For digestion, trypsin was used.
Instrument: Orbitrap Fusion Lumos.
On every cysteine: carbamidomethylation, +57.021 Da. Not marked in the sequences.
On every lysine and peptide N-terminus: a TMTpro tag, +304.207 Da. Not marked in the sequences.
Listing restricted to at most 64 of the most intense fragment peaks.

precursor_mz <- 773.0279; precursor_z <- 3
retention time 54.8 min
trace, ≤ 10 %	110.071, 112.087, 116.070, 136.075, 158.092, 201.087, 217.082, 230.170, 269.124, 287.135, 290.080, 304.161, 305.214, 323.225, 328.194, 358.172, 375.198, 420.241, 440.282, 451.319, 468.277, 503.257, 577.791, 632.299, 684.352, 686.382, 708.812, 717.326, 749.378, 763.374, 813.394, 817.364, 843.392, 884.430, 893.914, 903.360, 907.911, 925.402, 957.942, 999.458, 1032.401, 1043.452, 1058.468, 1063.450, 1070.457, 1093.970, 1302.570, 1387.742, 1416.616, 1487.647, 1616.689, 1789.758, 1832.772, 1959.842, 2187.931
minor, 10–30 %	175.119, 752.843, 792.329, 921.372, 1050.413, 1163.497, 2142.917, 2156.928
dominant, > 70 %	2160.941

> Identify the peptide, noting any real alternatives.
YSEEANRIEECEQAER
Chance of being right: 99%

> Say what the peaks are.
m/z 175.119: y1+
m/z 1050.413: y8+
m/z 1163.497: y9+
m/z 921.372: y7+
m/z 752.843: y12++
m/z 792.329: y6+
m/z 503.257: y4+
m/z 817.364: y13++
m/z 813.394: b4+
m/z 468.277: b1+
m/z 136.075: imm(Y)
m/z 684.352: b3+
m/z 305.214: whole tag
m/z 763.374: b10++
m/z 158.092: y1-NH3+
m/z 375.198: y3+
m/z 907.911: b12++
m/z 1302.570: y10-NH3+
m/z 1032.401: y8-H2O+
m/z 925.402: y15++
m/z 577.791: b7++
m/z 1487.647: y12-NH3+
m/z 217.082: SE internal
m/z 903.360: y7-H2O+
m/z 358.172: y3-NH3+
m/z 287.135: y2-NH3+
m/z 632.299: y5+
m/z 1416.616: y11-NH3+
m/z 440.282: a1+
m/z 201.087: EA internal
m/z 304.161: y2+
m/z 1616.689: y13-NH3+
m/z 717.326: y11++
m/z 290.080: EC internal
m/z 843.392: b11++
m/z 1832.772: y15-NH3+
m/z 708.812: y11-NH3++
m/z 884.430: b5+
m/z 112.087: imm(R-NH3)

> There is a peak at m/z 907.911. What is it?
At m/z 907.911: b12++, corresponding to the first 12 residues (YSEEANRIEECE), charge 2+.

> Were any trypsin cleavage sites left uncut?
Number missed: 1, directly after R7.

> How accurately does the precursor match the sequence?
With a calculated m/z of 773.0277, the error comes to +0.2 ppm.

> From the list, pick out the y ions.
y1, y2, y3, y4, y5, y6, y7, y8, y9, y11, y12, y13 and y15.